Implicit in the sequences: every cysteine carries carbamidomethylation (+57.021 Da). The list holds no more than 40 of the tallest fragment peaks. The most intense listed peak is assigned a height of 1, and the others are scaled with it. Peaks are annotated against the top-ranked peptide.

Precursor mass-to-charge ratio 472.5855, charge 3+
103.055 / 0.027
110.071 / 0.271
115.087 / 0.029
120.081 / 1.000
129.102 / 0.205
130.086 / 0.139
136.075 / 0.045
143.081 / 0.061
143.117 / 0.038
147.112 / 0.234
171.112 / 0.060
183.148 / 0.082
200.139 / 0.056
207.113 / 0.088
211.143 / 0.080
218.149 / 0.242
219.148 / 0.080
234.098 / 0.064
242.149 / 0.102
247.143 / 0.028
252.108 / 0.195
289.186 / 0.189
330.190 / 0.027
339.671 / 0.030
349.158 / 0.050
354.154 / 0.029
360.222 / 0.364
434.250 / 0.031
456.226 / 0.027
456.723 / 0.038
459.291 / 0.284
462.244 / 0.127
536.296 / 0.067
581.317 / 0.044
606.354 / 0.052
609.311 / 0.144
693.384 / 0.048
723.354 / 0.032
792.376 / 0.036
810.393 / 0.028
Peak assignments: y_1 at 147.112, y_2 at 218.149, y_3 at 289.186, y_4 at 360.222, y_5 at 459.291, y_6 at 606.354, y_7 at 693.384, b_3 at 252.108, b_4 at 349.158, b_5 at 462.244, b_6 at 609.311, b_7 at 723.354, b_8 at 810.393, y_1-H2O at 129.102, y_1-NH3 at 130.086, y_2-H2O at 200.139, b_3-H2O at 234.098, b_8-H2O at 792.376, a_5 at 434.250, a_6 at 581.317, AA-CO internal at 115.087, AA internal at 143.081, VA-CO internal at 143.117, VA internal at 171.112, PL-CO internal at 183.148, PL internal at 211.143, FV-CO internal at 219.148, VAA internal at 242.149, FV internal at 247.143, Imm-H at 110.071, Imm-F at 120.081
Matches:
1. GGHPLFNSFVAAAK (confidence 0.99)
Mods: none; Chemical formula: C66H98N18O17; Calculated mass: 1414.7357 Da; Precursor mass error: -0.7 ppm; Intensity explained: 92%

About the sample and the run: The peptides come from proteins digested with trypsin. The peptides were measured on Q Exactive. Note that fragments of known charge are reported as if singly charged.